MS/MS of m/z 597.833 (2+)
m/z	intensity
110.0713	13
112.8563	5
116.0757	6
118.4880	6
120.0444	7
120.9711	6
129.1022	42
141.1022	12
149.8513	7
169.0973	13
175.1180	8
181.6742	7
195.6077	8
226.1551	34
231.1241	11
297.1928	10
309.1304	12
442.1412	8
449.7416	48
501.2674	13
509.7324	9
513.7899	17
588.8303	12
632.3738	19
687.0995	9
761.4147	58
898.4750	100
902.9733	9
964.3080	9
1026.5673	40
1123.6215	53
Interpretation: APKHEEKVTR
Probability correct: 99%
Modifications: none | Elemental formula: C51H87N17O16 | Theoretical neutral mass: 1193.6517 Da | Intensity explained: 71% | Cleavages seen: 6 of 9 | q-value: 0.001 | Protein: Uncharacterized protein T20B12.3 (T20B12.3, P41843) | Species: Caenorhabditis elegans | Precursor neutral mass: 1193.651 Da | Specificity: one end was not made by the enzyme | Residues whose order the peaks leave open: E6-T9
Identified fragments:
ion	m/z
H immonium	110.0713
a2	141.1022
b2	169.0973
y1	175.1180
internal PK	226.1551
b3	297.1928
y7^2	449.7416
y8^2	513.7899
precursor-H2O^2	588.8303
y5	632.3738
y6	761.4147
y7	898.4750
y8	1026.5673
y9	1123.6215

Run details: Species: Caenorhabditis elegans. Experimental condition: strain: syp-4::ha(ie29); gfp::cosa-1(meIs8); genotype: HA-tagged SYP-4, GFP-tagged COSA-1; material: meiotic nuclei from germline; time: young adult (48 hours after L1); medium: peptone-enriched nematode growth medium with E. coli OP50; treatment: bait: anti-HA antibody (SYP-4::HA); extract: anti-HA immunoprecipitation, in-gel digestion. Peptides were produced with chymotrypsin as the protease.